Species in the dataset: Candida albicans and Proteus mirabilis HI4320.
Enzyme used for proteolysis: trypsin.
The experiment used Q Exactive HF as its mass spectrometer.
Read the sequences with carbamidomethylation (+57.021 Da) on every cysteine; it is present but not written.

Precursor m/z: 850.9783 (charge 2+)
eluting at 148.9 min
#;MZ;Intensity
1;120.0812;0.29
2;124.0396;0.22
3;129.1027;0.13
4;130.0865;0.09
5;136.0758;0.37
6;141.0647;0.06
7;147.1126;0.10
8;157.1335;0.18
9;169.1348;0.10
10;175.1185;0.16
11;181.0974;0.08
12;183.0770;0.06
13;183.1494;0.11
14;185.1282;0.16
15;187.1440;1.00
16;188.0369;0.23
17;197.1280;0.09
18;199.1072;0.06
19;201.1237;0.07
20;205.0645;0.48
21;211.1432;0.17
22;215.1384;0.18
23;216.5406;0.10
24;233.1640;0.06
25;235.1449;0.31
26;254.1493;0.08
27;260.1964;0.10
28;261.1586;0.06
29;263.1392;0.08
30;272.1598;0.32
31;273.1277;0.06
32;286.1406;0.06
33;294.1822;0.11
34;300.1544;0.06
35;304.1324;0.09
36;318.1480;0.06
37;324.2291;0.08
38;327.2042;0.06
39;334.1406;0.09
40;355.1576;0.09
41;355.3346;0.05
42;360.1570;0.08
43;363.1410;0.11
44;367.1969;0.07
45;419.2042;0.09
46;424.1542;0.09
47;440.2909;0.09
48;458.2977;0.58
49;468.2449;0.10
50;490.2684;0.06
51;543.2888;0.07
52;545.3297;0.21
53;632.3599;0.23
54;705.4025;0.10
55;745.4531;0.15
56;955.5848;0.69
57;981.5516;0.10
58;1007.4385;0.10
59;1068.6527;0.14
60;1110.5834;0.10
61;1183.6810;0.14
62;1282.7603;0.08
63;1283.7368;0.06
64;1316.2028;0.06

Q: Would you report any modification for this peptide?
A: Modified: yes (oxidation on M4).

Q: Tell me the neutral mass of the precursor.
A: The expression (m/z − 1.00728) × 2 evaluates to 1699.942 Da.

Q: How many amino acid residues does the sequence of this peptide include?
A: The peptide has 16 residues.

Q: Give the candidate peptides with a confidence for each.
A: TIGM[Oxidation]VDLPLLSSPTLK
Reliability: 99%

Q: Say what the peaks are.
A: {"147.1126": "y1", "260.1964": "y2", "458.2977": "y4", "545.3297": "y5", "632.3599": "y6", "745.4531": "y7", "955.5848": "y9", "1068.6527": "y10", "1183.6810": "y11", "1282.7603": "y12", "215.1384": "b2", "272.1598": "b3", "129.1027": "y1-H2O", "130.0865": "y1-NH3", "440.2909": "y4-H2O", "197.1280": "b2-H2O", "254.1493": "b3-H2O", "187.1440": "a2", "181.0974": "int. PT-H2O", "183.1494": "int. LP-CO", "199.1072": "int. PT", "201.1237": "int. LS", "205.0645": "int. GM[Oxidation]", "211.1432": "int. LP", "286.1406": "int. SPT", "304.1324": "int. GM[Oxidation]V", "318.1480": "int. IGM[Oxidation]", "324.2291": "int. LPL"}